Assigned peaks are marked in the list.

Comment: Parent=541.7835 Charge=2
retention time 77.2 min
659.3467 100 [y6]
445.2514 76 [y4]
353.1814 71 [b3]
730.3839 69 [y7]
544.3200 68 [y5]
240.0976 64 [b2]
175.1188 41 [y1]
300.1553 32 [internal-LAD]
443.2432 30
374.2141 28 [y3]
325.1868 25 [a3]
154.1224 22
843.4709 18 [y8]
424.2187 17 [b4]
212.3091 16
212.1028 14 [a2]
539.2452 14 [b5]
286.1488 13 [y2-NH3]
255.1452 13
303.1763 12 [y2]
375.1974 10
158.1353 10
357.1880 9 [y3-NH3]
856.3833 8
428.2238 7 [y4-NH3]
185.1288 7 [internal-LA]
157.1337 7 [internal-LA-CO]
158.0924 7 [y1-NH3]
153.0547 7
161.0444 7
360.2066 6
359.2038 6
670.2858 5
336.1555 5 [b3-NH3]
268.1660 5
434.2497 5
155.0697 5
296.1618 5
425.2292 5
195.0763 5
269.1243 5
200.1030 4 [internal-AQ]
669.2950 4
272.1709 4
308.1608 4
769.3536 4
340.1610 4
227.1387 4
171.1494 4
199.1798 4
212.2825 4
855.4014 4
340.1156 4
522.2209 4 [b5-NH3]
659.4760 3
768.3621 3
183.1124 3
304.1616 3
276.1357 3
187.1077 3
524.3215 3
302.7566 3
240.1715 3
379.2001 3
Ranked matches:
1. [-17.0265]-QQLADVAAQR (near certain, 99%)
Mods: cyclisation to pyroglutamate on the N-terminus | Formula: C45H75N15O16 | Calculated mass: 1081.5516 Da | Error: +0.8 ppm | Explained intensity: 74% | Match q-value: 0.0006 | Protein match: Methyl-accepting transducer domain-containing protein (CHLRE_12g560450v5, A0A2K3D5H8) | Species: Chlamydomonas reinhardtii | Order taken from the database: Q1-Q2

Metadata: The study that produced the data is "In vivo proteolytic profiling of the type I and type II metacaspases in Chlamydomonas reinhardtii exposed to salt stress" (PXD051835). The sample material stems from Chlamydomonas reinhardtii. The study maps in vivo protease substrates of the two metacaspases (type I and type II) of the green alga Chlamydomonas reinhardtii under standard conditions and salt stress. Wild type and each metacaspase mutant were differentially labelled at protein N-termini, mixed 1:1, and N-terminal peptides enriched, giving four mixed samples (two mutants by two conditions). Peptides were produced with trypsin as the protease. The mass spectrometer used was Q Exactive HF, with HCD as the fragmentation method.